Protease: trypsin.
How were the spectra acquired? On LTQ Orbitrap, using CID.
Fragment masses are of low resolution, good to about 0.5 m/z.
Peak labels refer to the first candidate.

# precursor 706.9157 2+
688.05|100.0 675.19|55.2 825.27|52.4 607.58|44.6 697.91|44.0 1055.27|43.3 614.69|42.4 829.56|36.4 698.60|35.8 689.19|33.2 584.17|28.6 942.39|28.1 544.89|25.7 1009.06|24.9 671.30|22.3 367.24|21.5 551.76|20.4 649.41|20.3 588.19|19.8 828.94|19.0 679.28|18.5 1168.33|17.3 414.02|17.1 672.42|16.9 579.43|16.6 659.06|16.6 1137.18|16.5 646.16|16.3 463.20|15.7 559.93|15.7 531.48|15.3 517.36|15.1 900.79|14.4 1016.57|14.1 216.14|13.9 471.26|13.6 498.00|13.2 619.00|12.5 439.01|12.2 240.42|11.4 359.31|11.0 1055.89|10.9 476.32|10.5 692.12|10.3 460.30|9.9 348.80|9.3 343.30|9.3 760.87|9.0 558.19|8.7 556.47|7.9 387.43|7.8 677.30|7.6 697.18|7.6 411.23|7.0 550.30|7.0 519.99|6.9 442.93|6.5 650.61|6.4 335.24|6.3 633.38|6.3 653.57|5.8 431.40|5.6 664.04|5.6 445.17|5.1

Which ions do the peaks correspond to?
517.36 y4, 588.19 y5 +A, 829.56 y7 +IQ, 942.39 y8 +I, 1055.27 y9 +L, 1168.33 y10 +I, 633.38 y11++ +P, 471.26 b4, 584.17 b5 +I, 697.18 b6 +I, 825.27 b7 +Q, 679.28 b6-H2O, 442.93 a4, 697.91 parent-H2O++, 698.60 parent-NH3++

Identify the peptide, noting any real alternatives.
- M[Oxidation]PILIIQALQEK: confident

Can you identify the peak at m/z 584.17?
It is b5 at m/z 584.17: the first 5 residues (MPILI), charge 1+.

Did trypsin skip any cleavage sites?
None.

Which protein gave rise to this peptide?
3-oxoacyl-[acyl-carrier protein] reductase (C8U37_10734, A0A2T5ILG1), residues 111 to 122.